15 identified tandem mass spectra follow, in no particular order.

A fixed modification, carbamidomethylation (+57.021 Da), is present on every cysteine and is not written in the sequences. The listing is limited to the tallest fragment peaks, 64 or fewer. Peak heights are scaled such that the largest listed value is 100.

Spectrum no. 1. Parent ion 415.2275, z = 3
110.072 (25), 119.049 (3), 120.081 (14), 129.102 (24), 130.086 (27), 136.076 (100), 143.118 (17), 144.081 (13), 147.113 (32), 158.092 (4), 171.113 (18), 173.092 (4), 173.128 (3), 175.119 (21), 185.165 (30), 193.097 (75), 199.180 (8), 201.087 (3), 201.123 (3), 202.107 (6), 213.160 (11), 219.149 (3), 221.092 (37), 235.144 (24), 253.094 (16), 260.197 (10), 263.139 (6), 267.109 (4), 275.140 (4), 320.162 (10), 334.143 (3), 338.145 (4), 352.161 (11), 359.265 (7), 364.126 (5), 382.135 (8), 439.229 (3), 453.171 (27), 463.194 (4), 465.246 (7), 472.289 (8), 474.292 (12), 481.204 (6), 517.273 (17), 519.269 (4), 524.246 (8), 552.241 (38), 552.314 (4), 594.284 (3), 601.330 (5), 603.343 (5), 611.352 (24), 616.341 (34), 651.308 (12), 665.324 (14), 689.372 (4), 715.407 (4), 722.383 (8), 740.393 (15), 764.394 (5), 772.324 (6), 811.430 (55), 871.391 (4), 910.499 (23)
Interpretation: LGYVAEHDVLK - 99%
Elemental formula: C57H90N14O17 | Precursor error: -0.1 ppm | Intensity explained: 50% | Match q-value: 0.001
Assigned peaks: 110.072 -> H immonium; 129.102 -> y1-H2O; 130.086 -> y1-NH3; 136.076 -> Y immonium; 143.118 -> a2; 147.113 -> y1; 171.113 -> b2; 260.197 -> y2; 320.162 -> internal-GYV; 338.145 -> internal-AEH; 352.161 -> internal-HDV; 359.265 -> y3; 364.126 -> internal-EHD-H2O; 382.135 -> internal-EHD; 453.171 -> internal-AEHD; 465.246 -> internal-HDVL; 474.292 -> y4; 481.204 -> internal-EHDV; 611.352 -> y5; 722.383 -> y6-H2O; 740.393 -> y6; 811.430 -> y7; 910.499 -> y8

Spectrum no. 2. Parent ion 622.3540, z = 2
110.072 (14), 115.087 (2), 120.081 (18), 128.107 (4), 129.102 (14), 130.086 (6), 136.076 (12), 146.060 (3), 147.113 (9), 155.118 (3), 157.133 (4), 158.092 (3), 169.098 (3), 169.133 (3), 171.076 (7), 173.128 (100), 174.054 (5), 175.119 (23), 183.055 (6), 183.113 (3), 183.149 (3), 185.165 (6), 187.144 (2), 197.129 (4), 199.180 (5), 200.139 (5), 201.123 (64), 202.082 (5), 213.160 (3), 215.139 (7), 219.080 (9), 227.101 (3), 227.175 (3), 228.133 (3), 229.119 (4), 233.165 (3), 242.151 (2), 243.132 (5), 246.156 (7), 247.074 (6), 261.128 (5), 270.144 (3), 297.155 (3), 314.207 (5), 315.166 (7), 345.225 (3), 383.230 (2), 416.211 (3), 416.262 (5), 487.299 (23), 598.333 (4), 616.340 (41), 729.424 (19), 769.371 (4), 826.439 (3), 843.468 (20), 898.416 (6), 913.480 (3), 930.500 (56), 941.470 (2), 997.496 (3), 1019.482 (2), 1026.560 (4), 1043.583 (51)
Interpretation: TVLSNIEAAVAR - 99%
Elemental formula: C53H94N16O18 | Precursor error: +0.2 ppm | Intensity explained: 72% | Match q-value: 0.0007 | Organism: Spodoptera frugiperda
Assigned peaks: 158.092 -> y1-NH3; 173.128 -> a2; 175.119 -> y1; 183.113 -> b2-H2O; 185.165 -> internal-VL-CO; 200.139 -> internal-NI-CO; 201.123 -> b2; 202.082 -> internal-SN; 213.160 -> internal-VL; 215.139 -> internal-IE-CO; 228.133 -> internal-NI; 242.151 -> internal-AAV; 243.132 -> internal-IE; 246.156 -> y2; 297.155 -> internal-LSN-H2O; 314.207 -> b3; 315.166 -> internal-LSN; 345.225 -> y3; 383.230 -> b4-H2O; 416.262 -> y4; 487.299 -> y5; 598.333 -> y6-H2O; 616.340 -> y6; 729.424 -> y7; 826.439 -> y8-NH3; 843.468 -> y8; 913.480 -> y9-NH3; 930.500 -> y9; 1026.560 -> y10-NH3; 1043.583 -> y10

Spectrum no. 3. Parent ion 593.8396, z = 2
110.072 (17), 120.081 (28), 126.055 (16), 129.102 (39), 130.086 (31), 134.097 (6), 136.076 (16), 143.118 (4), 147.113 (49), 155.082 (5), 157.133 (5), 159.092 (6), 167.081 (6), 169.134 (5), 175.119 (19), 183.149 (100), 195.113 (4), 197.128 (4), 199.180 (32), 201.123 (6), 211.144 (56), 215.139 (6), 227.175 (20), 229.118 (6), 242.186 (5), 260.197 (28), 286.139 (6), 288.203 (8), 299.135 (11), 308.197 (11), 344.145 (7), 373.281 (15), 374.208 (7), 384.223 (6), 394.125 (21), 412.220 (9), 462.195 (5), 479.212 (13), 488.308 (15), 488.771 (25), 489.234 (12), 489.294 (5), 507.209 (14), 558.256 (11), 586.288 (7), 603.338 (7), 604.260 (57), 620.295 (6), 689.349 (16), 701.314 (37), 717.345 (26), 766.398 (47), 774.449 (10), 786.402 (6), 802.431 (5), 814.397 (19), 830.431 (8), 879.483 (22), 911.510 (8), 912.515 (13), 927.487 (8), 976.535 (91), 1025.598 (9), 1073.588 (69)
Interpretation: IPPIYDDILK - 99%
Elemental formula: C57H91N11O16 | Precursor error: +0.1 ppm | Intensity explained: 77% | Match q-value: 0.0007
Assigned peaks: 129.102 -> y1-H2O; 130.086 -> y1-NH3; 136.076 -> Y immonium; 147.113 -> y1; 183.149 -> a2; 195.113 -> internal-PP; 199.180 -> internal-IL-CO; 201.123 -> internal-DI-CO; 211.144 -> b2; 227.175 -> internal-IL; 229.118 -> internal-DI; 242.186 -> y2-H2O; 260.197 -> y2; 308.197 -> b3; 344.145 -> internal-DDI; 373.281 -> y3; 374.208 -> internal-PIY; 394.125 -> internal-YDD; 488.308 -> y4; 488.771 -> y8^2+; 489.234 -> internal-PIYD; 507.209 -> internal-IYDD; 586.288 -> internal-PPIYD; 603.338 -> y5; 604.260 -> internal-PIYDD; 701.314 -> internal-PPIYDD; 717.345 -> internal-PIYDDI; 766.398 -> y6; 786.402 -> a7; 814.397 -> b7; 879.483 -> y7; 927.487 -> b8; 976.535 -> y8; 1073.588 -> y9

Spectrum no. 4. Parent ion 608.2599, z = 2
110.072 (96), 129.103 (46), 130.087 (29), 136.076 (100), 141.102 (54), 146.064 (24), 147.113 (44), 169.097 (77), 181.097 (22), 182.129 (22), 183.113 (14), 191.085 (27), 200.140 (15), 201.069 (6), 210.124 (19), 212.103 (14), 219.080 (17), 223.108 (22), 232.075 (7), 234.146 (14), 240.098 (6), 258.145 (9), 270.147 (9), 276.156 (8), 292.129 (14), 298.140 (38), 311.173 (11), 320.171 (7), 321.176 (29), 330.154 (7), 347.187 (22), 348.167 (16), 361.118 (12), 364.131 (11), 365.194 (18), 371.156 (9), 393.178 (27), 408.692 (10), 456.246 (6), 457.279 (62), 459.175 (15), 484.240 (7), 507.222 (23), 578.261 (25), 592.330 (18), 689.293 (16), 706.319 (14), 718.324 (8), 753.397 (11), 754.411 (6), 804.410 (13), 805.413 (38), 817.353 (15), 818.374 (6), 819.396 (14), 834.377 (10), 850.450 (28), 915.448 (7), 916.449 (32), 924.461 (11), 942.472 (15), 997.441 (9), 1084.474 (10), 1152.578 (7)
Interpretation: MSYQQACAEK - 99%
Elemental formula: C49H78N14O18S2 | Precursor error: -0.6 ppm | Intensity explained: 32% | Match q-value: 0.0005
Assigned peaks: 129.103 -> y1-H2O; 130.087 -> y1-NH3; 136.076 -> Y immonium; 147.113 -> y1; 191.085 -> a2; 201.069 -> b2-H2O; 219.080 -> b2; 258.145 -> y2-H2O; 276.156 -> y2; 361.118 -> internal-CAE; 364.131 -> b3-H2O; 507.222 -> y4; 578.261 -> y5; 689.293 -> y6-NH3; 706.319 -> y6; 817.353 -> y7-NH3; 834.377 -> y7; 997.441 -> y8; 1084.474 -> y9

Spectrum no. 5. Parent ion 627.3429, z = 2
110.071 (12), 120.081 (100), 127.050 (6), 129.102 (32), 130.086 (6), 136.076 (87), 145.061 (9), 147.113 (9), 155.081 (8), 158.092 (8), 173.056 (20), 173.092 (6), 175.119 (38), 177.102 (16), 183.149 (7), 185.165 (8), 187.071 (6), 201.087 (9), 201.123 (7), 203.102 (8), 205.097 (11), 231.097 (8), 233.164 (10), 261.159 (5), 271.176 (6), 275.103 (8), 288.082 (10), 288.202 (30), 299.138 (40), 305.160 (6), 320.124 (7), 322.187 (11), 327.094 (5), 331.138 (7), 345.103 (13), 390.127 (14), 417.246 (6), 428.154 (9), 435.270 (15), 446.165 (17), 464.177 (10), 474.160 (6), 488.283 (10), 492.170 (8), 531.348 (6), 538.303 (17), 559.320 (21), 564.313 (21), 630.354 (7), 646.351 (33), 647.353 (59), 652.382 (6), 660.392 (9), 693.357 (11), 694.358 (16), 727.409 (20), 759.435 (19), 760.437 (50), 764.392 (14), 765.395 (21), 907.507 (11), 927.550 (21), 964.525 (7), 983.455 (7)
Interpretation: YYGPIEASILK - 90%
Elemental formula: C60H92N12O17 | Precursor error: +0.7 ppm | Intensity explained: 21% | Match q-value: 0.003 | Organism: Spodoptera frugiperda
Assigned peaks: 129.102 -> y1-H2O; 130.086 -> y1-NH3; 136.076 -> Y immonium; 147.113 -> y1; 299.138 -> a2; 322.187 -> y6-NH3^2+; 531.348 -> y5; 660.392 -> y6; 927.550 -> y9

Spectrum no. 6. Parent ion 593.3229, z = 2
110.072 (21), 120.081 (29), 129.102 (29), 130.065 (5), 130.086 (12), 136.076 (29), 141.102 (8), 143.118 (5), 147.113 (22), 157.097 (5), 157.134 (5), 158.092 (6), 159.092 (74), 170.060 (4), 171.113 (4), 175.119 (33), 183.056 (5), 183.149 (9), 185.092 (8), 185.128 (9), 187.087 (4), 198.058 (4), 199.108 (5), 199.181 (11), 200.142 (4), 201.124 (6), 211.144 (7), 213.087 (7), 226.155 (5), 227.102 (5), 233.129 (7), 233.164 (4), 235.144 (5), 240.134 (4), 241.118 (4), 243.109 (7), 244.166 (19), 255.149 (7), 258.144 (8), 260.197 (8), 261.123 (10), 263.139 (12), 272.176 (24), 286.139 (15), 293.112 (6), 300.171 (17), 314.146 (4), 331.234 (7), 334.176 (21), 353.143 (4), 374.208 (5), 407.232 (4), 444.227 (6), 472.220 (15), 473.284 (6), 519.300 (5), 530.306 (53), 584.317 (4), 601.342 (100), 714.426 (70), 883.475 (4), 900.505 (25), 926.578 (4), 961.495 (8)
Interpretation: GDIWLAGGQLR - 99%
Elemental formula: C53H84N16O15 | Precursor error: +0.9 ppm | Intensity explained: 55% | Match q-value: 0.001
Assigned peaks: 157.134 -> internal-LA-CO; 158.092 -> y1-NH3; 159.092 -> W immonium; 175.119 -> y1; 185.128 -> internal-LA; 243.109 -> internal-GGQ; 258.144 -> a3; 272.176 -> internal-IW-CO; 286.139 -> b3; 300.171 -> internal-IW; 314.146 -> internal-AGGQ; 444.227 -> a4; 472.220 -> b4; 473.284 -> y4; 530.306 -> y5; 584.317 -> p-H2O^2+; 601.342 -> y6; 714.426 -> y7; 883.475 -> y8-NH3; 900.505 -> y8

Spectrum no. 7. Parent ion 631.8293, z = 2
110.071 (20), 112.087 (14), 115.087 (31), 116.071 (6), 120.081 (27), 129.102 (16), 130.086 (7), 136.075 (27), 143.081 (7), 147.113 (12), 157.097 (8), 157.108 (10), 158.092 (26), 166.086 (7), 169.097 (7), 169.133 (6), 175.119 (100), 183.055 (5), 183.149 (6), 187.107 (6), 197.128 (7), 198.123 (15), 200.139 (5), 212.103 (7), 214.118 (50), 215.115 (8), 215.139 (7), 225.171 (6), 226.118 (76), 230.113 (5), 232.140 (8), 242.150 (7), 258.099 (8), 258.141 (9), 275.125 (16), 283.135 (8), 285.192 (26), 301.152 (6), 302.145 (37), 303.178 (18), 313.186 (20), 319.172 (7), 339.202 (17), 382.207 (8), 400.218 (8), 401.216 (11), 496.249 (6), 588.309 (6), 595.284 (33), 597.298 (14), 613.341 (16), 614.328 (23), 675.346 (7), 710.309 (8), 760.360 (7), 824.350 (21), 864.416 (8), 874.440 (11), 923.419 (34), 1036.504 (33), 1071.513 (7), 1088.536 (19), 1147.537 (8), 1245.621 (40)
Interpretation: RLEFEAQVDR - 90%
Elemental formula: C54H87N17O18 | Precursor error: +2.0 ppm | Intensity explained: 23% | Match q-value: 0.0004 | Organism: Spodoptera frugiperda
Assigned peaks: 112.087 -> R-NH3 immonium; 120.081 -> F immonium; 157.108 -> y1-H2O; 158.092 -> y1-NH3; 175.119 -> y1; 382.207 -> b3-NH3; 588.309 -> y5; 675.346 -> b5; 864.416 -> y7; 874.440 -> b7; 1071.513 -> b9-NH3; 1088.536 -> b9

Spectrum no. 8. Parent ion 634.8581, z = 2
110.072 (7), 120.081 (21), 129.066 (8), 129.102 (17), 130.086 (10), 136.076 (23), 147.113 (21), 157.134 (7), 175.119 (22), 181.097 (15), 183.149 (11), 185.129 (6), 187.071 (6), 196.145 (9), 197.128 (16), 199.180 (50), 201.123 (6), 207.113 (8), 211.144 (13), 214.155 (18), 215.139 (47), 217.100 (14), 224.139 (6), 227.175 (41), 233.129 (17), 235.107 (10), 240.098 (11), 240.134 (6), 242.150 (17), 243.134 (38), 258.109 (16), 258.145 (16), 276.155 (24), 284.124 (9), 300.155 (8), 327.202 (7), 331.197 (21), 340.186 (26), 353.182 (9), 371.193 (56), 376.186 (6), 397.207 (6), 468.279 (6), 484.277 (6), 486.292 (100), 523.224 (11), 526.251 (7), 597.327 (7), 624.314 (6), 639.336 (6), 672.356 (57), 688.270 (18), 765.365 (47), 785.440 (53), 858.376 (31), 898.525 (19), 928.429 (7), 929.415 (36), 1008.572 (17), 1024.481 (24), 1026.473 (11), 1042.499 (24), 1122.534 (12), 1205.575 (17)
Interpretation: LEQILGEPLEK - 99%
Elemental formula: C57H97N13O19 | Precursor error: -0.6 ppm | Intensity explained: 45% | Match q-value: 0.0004
Assigned peaks: 129.102 -> y1-H2O; 130.086 -> y1-NH3; 147.113 -> y1; 215.139 -> a2; 243.134 -> b2; 258.145 -> y2-H2O; 276.155 -> y2; 284.124 -> internal-GEP; 300.155 -> internal-LGE; 340.186 -> internal-EPL; 353.182 -> b3-H2O; 371.193 -> b3; 397.207 -> internal-LGEP; 468.279 -> y4-H2O; 484.277 -> b4; 486.292 -> y4; 597.327 -> y5-H2O; 672.356 -> y6; 785.440 -> y7; 898.525 -> y8; 1008.572 -> y9-H2O

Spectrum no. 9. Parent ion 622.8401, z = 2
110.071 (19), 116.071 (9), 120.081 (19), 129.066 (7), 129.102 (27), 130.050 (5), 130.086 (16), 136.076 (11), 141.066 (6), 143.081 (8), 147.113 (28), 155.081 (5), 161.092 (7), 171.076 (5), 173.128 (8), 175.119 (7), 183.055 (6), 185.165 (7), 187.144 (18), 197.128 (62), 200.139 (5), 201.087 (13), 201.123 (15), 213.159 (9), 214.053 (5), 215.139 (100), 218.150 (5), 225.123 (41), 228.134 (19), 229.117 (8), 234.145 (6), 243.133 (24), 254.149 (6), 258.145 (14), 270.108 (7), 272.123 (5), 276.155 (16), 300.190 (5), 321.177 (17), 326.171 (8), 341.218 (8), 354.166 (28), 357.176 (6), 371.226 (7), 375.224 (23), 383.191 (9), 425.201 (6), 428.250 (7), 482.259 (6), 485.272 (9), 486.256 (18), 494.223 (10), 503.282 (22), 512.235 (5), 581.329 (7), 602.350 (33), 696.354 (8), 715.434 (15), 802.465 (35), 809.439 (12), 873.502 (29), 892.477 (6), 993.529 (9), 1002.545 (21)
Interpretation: ELEASLVQVEK - 99%
Elemental formula: C54H93N13O20 | Precursor error: -0.3 ppm | Intensity explained: 66% | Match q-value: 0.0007
Assigned peaks: 129.102 -> y1-H2O; 130.086 -> y1-NH3; 147.113 -> y1; 173.128 -> internal-SL-CO; 185.165 -> internal-LV-CO; 200.139 -> internal-VQ-CO; 201.087 -> internal-EA; 201.123 -> internal-SL; 213.159 -> internal-LV; 215.139 -> a2; 225.123 -> b2-H2O; 228.134 -> internal-VQ; 229.117 -> internal-VE; 243.133 -> b2; 258.145 -> y2-H2O; 276.155 -> y2; 300.190 -> internal-SLV; 341.218 -> internal-LVQ; 354.166 -> b3-H2O; 357.176 -> internal-QVE; 371.226 -> internal-ASLV; 375.224 -> y3; 425.201 -> b4-H2O; 428.250 -> y8-H2O^2+; 485.272 -> y4-H2O; 486.256 -> y4-NH3; 503.282 -> y4; 512.235 -> b5-H2O; 602.350 -> y5; 715.434 -> y6; 802.465 -> y7; 873.502 -> y8; 1002.545 -> y9

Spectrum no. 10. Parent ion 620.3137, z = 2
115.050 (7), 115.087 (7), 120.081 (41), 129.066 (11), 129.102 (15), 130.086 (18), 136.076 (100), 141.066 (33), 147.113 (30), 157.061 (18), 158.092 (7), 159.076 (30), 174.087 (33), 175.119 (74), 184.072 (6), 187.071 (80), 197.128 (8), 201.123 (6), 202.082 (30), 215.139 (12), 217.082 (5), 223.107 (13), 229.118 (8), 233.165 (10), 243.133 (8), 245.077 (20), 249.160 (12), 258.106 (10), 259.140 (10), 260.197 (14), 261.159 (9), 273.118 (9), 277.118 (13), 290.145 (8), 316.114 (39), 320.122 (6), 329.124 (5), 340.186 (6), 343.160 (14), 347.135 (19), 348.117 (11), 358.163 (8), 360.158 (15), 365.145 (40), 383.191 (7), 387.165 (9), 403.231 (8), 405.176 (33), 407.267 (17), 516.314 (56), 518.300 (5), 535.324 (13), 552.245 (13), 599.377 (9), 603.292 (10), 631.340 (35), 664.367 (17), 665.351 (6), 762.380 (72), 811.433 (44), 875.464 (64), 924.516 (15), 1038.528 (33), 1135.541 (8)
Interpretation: ADELFEQFIK - 99%
Elemental formula: C58H86N12O18 | Precursor error: -4.4 ppm | Intensity explained: 33% | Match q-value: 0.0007 | Organism: Spodoptera frugiperda
Assigned peaks: 120.081 -> F immonium; 129.102 -> y1-H2O; 130.086 -> y1-NH3; 147.113 -> y1; 159.076 -> a2; 187.071 -> b2; 260.197 -> y2; 316.114 -> b3; 358.163 -> internal-DEL; 387.165 -> internal-FEQ-H2O; 405.176 -> internal-FEQ; 407.267 -> y3; 518.300 -> y4-NH3; 535.324 -> y4; 552.245 -> internal-FEQF; 664.367 -> y5; 811.433 -> y6; 924.516 -> y7

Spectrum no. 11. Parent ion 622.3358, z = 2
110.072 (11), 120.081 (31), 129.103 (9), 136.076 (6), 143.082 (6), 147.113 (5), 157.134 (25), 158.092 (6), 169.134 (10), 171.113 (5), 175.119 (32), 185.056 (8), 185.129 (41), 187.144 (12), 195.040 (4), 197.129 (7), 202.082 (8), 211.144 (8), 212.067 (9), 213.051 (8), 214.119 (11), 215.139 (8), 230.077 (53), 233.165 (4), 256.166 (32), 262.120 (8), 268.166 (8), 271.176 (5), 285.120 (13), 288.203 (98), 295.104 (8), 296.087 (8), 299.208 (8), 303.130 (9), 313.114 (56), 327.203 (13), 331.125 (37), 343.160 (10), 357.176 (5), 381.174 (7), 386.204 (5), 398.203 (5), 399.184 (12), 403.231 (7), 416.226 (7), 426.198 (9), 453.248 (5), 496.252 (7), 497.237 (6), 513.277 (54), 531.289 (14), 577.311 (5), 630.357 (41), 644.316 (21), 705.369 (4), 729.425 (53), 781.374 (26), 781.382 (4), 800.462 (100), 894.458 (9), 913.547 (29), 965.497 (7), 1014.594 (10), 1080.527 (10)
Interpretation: DNTLAVVQDLR - 99%
Elemental formula: C52H90N16O19 | Precursor error: +0.2 ppm | Intensity explained: 70% | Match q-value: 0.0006
Assigned peaks: 157.134 -> internal-LA-CO; 158.092 -> y1-NH3; 171.113 -> internal-AV; 175.119 -> y1; 185.129 -> internal-LA; 187.144 -> internal-TL-CO; 197.129 -> internal-TL-H2O; 202.082 -> a2; 212.067 -> b2-H2O; 213.051 -> b2-NH3; 215.139 -> internal-TL; 230.077 -> b2; 271.176 -> y2-NH3; 288.203 -> y2; 303.130 -> a3; 313.114 -> b3-H2O; 327.203 -> internal-VVQ; 331.125 -> b3; 343.160 -> internal-VQD; 357.176 -> internal-QDL; 386.204 -> y3-NH3; 403.231 -> y3; 426.198 -> b4-H2O; 497.237 -> b5-H2O; 513.277 -> y4-H2O; 531.289 -> y4; 630.357 -> y5; 729.425 -> y6; 800.462 -> y7; 913.547 -> y8; 1014.594 -> y9

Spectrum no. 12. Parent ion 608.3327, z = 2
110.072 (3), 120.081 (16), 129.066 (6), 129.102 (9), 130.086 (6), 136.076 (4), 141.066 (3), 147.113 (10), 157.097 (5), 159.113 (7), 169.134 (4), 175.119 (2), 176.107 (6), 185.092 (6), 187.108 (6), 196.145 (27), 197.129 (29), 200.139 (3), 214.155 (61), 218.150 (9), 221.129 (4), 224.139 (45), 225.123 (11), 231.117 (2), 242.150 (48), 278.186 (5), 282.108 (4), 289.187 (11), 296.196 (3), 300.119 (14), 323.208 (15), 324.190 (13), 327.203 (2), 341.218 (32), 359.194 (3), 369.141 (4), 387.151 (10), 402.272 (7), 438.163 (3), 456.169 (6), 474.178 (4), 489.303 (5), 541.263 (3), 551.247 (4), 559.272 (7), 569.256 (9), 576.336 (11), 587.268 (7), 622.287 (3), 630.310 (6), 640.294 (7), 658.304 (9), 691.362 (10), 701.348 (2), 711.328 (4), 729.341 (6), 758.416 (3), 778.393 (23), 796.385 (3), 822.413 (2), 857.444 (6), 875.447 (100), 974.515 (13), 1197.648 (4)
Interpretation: QLVPSDSSLAAK - 99%
Elemental formula: C52H90N14O19 | Precursor error: +0.1 ppm | Intensity explained: 74% | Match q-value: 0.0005
Assigned peaks: 129.102 -> y1-H2O; 130.086 -> y1-NH3; 147.113 -> y1; 157.097 -> internal-PS-CO; 169.134 -> internal-VP-CO; 185.092 -> internal-PS; 197.129 -> internal-VP; 200.139 -> y2-H2O; 214.155 -> a2; 218.150 -> y2; 224.139 -> b2-H2O; 225.123 -> b2-NH3; 242.150 -> b2; 282.108 -> internal-PSD-H2O; 289.187 -> y3; 300.119 -> internal-PSD; 323.208 -> b3-H2O; 324.190 -> b3-NH3; 341.218 -> b3; 359.194 -> internal-SSLA; 387.151 -> internal-PSDS; 402.272 -> y4; 489.303 -> y5; 576.336 -> y6; 587.268 -> internal-PSDSSL; 691.362 -> y7; 778.393 -> y8; 796.385 -> b8-H2O; 857.444 -> y9-H2O; 875.447 -> y9; 974.515 -> y10

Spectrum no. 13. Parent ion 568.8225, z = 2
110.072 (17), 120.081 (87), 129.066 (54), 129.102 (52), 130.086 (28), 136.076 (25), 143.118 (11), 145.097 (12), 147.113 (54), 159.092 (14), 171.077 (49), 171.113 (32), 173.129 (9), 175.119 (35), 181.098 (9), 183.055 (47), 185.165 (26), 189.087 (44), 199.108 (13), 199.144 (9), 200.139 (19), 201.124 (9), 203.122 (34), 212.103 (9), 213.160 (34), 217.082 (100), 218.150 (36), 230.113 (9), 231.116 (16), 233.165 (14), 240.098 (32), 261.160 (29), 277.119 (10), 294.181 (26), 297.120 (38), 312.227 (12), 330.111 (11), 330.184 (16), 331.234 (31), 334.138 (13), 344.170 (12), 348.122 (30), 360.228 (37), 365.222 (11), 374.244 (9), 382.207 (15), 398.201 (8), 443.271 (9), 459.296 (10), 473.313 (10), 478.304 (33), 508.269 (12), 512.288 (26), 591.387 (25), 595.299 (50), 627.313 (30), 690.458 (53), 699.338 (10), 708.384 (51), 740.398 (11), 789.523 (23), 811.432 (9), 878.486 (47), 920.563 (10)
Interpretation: TDMVVIFLAK - 99%
Elemental formula: C53H89N11O14S | Precursor error: -0.6 ppm | Intensity explained: 45% | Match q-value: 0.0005
Assigned peaks: 120.081 -> F immonium; 129.102 -> y1-H2O; 130.086 -> y1-NH3; 147.113 -> y1; 189.087 -> a2; 200.139 -> y2-H2O; 201.124 -> y2-NH3; 217.082 -> b2; 218.150 -> y2; 312.227 -> internal-VVI; 330.111 -> b3-H2O; 330.184 -> internal-MVV; 331.234 -> y3; 348.122 -> b3; 360.228 -> internal-VIF; 374.244 -> internal-IFL; 443.271 -> internal-MVVI; 459.296 -> internal-VVIF; 473.313 -> internal-VIFL; 478.304 -> y4; 591.387 -> y5; 690.458 -> y6; 789.523 -> y7; 920.563 -> y8

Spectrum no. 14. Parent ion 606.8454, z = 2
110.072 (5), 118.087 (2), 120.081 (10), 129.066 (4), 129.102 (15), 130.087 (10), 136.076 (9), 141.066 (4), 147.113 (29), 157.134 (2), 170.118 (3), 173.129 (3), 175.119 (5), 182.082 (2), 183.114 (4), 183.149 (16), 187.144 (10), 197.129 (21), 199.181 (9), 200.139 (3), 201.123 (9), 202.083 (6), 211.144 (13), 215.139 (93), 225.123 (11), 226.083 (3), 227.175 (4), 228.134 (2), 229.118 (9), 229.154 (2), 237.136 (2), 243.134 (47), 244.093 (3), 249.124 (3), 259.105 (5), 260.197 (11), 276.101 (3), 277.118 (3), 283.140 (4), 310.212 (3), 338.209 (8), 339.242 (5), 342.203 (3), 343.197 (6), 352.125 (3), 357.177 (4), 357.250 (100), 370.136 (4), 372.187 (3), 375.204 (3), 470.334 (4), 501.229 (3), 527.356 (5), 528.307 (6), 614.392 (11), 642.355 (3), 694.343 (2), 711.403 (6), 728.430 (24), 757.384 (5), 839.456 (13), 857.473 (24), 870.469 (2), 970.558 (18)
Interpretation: ELLENSGLPLK - 99%
Elemental formula: C54H93N13O18 | Precursor error: +0.1 ppm | Intensity explained: 75% | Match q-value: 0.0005
Assigned peaks: 129.102 -> y1-H2O; 130.087 -> y1-NH3; 147.113 -> y1; 183.149 -> internal-LP-CO; 199.181 -> internal-LL-CO; 202.083 -> internal-NS; 211.144 -> internal-LP; 215.139 -> a2; 225.123 -> b2-H2O; 226.083 -> internal-EN-H2O; 227.175 -> internal-LL; 243.134 -> b2; 244.093 -> internal-EN; 259.105 -> internal-NSG; 260.197 -> y2; 338.209 -> b3-H2O; 339.242 -> y3-H2O; 357.177 -> internal-LEN; 357.250 -> y3; 372.187 -> internal-NSGL; 470.334 -> y4; 527.356 -> y5; 614.392 -> y6; 711.403 -> y7-NH3; 728.430 -> y7; 839.456 -> y8-H2O; 857.473 -> y8; 970.558 -> y9

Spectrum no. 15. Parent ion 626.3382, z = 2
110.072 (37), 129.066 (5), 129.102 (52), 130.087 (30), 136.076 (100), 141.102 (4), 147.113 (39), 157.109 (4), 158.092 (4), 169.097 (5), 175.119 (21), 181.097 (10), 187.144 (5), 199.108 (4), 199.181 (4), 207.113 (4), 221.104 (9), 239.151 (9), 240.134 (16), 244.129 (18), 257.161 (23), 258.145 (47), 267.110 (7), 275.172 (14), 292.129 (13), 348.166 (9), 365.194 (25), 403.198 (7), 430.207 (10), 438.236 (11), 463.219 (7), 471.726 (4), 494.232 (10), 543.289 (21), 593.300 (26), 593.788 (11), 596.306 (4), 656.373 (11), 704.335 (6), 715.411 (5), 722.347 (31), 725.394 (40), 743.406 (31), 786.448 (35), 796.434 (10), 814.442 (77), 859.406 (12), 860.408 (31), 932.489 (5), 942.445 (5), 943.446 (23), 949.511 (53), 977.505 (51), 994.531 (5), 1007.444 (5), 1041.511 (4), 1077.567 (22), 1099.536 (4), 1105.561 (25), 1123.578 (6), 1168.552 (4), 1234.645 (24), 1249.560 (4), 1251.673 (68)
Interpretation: RAVSELSAYQK - 99%
Elemental formula: C54H90N16O18 | Precursor error: -0.0 ppm | Intensity explained: 64% | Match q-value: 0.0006
Assigned peaks: 129.102 -> y1-H2O; 130.087 -> y1-NH3; 136.076 -> Y immonium; 147.113 -> y1; 257.161 -> y2-H2O; 258.145 -> y2-NH3; 275.172 -> y2; 292.129 -> internal-YQ; 438.236 -> y3; 543.289 -> b5; 596.306 -> y5; 656.373 -> b6; 715.411 -> a7; 725.394 -> b7-H2O; 743.406 -> b7; 786.448 -> a8; 796.434 -> b8-H2O; 814.442 -> b8; 949.511 -> a9; 977.505 -> b9; 1077.567 -> y10-H2O; 1105.561 -> b10; 1251.673 -> p

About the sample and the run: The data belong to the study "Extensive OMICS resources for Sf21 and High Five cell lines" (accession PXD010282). The study covers Spodoptera frugiperda and Trichoplusia ni. Proteolytic enzyme: trypsin. Fragment peaks have been charge-reduced to 1+ wherever their charge could be determined.